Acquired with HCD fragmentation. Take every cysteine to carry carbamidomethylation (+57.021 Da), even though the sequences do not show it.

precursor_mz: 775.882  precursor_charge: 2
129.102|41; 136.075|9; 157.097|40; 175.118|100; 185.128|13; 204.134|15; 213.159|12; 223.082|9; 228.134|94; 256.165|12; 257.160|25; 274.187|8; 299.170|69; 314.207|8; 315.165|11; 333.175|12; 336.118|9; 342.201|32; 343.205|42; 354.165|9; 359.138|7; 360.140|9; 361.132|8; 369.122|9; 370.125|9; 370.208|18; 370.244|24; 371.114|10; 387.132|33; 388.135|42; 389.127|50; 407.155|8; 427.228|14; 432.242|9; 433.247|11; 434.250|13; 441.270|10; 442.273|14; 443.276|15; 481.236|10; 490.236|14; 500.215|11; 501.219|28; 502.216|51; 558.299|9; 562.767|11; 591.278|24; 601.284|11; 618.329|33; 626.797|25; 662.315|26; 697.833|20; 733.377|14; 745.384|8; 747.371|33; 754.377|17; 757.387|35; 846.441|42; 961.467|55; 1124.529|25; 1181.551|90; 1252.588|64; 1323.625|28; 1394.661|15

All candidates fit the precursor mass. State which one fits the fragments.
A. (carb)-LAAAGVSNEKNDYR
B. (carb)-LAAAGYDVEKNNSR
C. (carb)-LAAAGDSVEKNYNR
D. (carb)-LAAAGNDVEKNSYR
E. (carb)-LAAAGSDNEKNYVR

Best fit: B
b and y ions that find a matching peak: 16 for A, 22 for B, 16 for C, 16 for D and 17 for E.

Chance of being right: 99%
Annotated peaks:
175.118 y(1)
228.134 b(2)
1181.551 y(10)
299.170 b(3)
1252.588 y(11)
961.467 y(8)
846.441 y(7)
129.102 a(1)
157.097 b(1)
618.329 y(5)
747.371 y(6)
1323.625 y(12)
662.315 y(12)(2+)
1124.529 y(9)
626.797 y(11)(2+)
591.278 y(10)(2+)
697.833 y(13)(2+)
370.208 b(4)
1394.661 y(13)
427.228 b(5)
490.236 y(4)
562.767 y(9)(2+)
481.236 y(8)(2+)
136.075 Y immonium
336.118 GYD internal
407.155 AGYD internal